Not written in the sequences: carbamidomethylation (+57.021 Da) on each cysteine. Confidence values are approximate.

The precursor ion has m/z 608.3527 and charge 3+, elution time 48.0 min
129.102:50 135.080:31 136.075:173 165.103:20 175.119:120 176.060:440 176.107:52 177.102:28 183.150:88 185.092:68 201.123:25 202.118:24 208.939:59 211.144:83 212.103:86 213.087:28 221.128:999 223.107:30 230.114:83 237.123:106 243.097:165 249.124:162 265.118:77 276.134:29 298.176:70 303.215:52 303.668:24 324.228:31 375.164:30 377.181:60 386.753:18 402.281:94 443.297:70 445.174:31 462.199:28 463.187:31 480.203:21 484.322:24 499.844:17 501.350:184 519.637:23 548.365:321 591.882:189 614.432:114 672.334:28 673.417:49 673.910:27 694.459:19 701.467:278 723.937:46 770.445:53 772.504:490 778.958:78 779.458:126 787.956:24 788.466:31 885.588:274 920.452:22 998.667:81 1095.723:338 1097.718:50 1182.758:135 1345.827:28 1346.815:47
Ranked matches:
  TFQTYSPLLASIVVKR [99%]
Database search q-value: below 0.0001
Explained peaks:
136.075,imm(Y)
175.119,y1
183.150,int PL-CO
185.092,int SP
201.123,int SI
202.118,int QT-CO
211.144,int PL
212.103,int QT-H2O
221.128,a2
230.114,int QT
237.123,int TY-CO
249.124,b2
265.118,int TY
276.134,int FQ
298.176,int SPL
303.215,y2
324.228,int PLL
377.181,b3
386.753,y7++
402.281,y3
443.297,y8++
484.322,y4-NH3
499.844,y9++
501.350,y4
548.365,y10++
591.882,y11++
614.432,y5
673.417,y12++
701.467,y6
723.937,y13++
772.504,y7
778.958,y14-H2O++
779.458,y14-NH3++
885.588,y8
920.452,b8-H2O
998.667,y9
1095.723,y10
1182.758,y11
1345.827,y12

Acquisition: Organism(s): Burkholderia sp. H5.7(2011). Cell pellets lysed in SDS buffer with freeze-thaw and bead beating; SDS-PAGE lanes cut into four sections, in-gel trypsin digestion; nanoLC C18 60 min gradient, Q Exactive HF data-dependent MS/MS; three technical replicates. Conditions of this sample: strain: SRS-46; genome: SAMN08567954; material: cells; treatment: untreated (no uranium); dose: 0 µM uranium; time: 1 day; medium: 4 M medium with 0.04% yeast extract. The protease here was trypsin.